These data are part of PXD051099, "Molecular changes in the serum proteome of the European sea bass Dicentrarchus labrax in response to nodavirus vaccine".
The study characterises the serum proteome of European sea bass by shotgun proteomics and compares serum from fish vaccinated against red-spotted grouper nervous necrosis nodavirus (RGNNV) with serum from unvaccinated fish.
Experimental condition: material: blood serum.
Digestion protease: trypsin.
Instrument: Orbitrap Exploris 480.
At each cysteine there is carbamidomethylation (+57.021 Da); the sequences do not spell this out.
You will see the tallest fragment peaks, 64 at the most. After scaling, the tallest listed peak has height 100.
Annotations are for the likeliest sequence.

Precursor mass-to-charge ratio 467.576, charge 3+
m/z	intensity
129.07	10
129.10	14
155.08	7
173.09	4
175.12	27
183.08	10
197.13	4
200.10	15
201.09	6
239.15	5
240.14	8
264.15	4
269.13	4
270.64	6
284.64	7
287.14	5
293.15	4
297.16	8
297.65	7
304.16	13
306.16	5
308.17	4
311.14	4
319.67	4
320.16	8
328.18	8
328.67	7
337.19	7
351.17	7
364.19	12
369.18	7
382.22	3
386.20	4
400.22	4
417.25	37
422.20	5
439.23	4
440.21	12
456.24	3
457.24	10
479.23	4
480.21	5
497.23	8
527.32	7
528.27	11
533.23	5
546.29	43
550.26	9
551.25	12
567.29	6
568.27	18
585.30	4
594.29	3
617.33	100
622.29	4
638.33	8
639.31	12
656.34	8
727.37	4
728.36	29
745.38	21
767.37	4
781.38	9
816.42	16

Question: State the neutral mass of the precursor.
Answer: First m/z − 1.00728, then × 3: 1399.706 Da.

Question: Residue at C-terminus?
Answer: R = arginine.

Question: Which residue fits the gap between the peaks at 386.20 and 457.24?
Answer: The separation is 71.04, consistent with alanine (A) at residue mass 71.04.

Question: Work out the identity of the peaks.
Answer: 175.12 -> y1 +R | 304.16 -> y2 +E | 417.25 -> y3 +L | 546.29 -> y4 +E | 617.33 -> y5 +A | 745.38 -> y6 +Q | 816.42 -> y7 +A | 386.20 -> b3 +QKE | 457.24 -> b4 +A | 585.30 -> b5 +Q | 293.15 -> b5^2+ | 656.34 -> b6 +A | 328.67 -> b6^2+ | 287.14 -> y2-NH3 | 400.22 -> y3-NH3 | 528.27 -> y4-H2O | 727.37 -> y6-H2O | 728.36 -> y6-NH3 | 364.19 -> y6-H2O^2+ | 239.15 -> b2-H2O | 240.14 -> b2-NH3 | 369.18 -> b3-NH3 | 439.23 -> b4-H2O | 440.21 -> b4-NH3 | 567.29 -> b5-H2O | 568.27 -> b5-NH3 | 284.64 -> b5-NH3^2+ | 638.33 -> b6-H2O | 639.31 -> b6-NH3 | 319.67 -> b6-H2O^2+ | 320.16 -> b6-NH3^2+ | 767.37 -> b7-NH3 | 173.09 -> EA-CO internal | 183.08 -> EA-H2O internal | 200.10 -> AQ internal | 201.09 -> EA internal

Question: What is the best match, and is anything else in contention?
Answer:
  QKEAQAQAELER (near certain)

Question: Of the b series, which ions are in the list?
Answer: b3, b4, b5 and b6.

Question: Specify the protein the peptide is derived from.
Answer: B30.2/SPRY domain-containing protein (si:ch211-14a17.10, A0A8P4GA14), residues 1145 to 1156.

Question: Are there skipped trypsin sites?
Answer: The number of missed sites is 1: after K2.

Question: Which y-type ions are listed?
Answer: y1, y2, y3, y4, y5, y6 and y7.